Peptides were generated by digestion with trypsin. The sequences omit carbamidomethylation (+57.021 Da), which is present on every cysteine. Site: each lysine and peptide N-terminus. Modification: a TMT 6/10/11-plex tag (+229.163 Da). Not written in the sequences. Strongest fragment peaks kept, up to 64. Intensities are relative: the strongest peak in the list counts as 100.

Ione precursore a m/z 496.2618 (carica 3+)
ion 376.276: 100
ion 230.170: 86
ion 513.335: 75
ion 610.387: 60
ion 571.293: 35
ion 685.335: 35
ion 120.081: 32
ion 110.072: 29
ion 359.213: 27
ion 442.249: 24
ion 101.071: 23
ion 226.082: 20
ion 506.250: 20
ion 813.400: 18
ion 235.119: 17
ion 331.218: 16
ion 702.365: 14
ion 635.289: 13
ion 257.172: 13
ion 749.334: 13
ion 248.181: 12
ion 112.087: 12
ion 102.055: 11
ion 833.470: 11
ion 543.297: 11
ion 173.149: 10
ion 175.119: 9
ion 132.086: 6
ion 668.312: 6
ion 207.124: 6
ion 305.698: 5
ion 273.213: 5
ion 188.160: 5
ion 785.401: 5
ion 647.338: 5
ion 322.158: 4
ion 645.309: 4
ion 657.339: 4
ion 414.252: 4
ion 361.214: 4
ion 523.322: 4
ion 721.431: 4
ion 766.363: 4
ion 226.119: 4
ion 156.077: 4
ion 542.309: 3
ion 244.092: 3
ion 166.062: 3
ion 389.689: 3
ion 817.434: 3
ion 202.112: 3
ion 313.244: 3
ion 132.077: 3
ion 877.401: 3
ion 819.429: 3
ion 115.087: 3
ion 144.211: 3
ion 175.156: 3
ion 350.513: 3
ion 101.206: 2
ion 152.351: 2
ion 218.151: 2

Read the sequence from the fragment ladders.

The uncharged mass of the precursor at m/z 496.2618 (3+) is 1485.764 Da.

y series, read from the C-terminus, beginning at water plus a proton (19.018):
y1 376.276: +357.258 = K(+229.16)
y2 513.335: +137.059 = H
y3 610.387: +97.052 = P
MH+ exceeds the last y ion by 876.38, corresponding to a gap (residues unknown)

b ladder, read from the N-terminal end, beginning with a proton (1.007):
b1 359.213: +358.206 = E with the terminal +229.16
b2 506.250: +147.037 = M(+15.99)
b3 635.289: +129.039 = E
b4 749.334: +114.045 = N
b5 877.401: +128.067 = Q
The gap from the last b ion to the whole peptide (MH+, less water) is 591.36, which corresponds to a gap (residues unknown)

Peptide matched to the spectrum: EM[+15.9949]ENQPHK, computed mass 1485.765 Da.

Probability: 99%
Interpreted peaks: 101.07 [imm(Q)] | 102.06 [imm(E)] | 110.07 [imm(H)] | 207.12 [PH-CO internal] | 226.08 [EN-H2O internal] | 226.12 [QP internal] | 230.17 [tag ion] | 235.12 [PH internal] | 244.09 [EN internal] | 257.17 [y2 2+] | 305.70 [y3 2+] | 331.22 [a1] | 359.21 [b1] | 361.21 [y4-NH3 2+] | 376.28 [y1] | 442.25 [b2-CH4SO] | 506.25 [b2] | 513.34 [y2] | 571.29 [b3-CH4SO] | 610.39 [y3] | 635.29 [b3] | 685.34 [b4-CH4SO] | 749.33 [b4] | 813.40 [b5-CH4SO] | 877.40 [b5]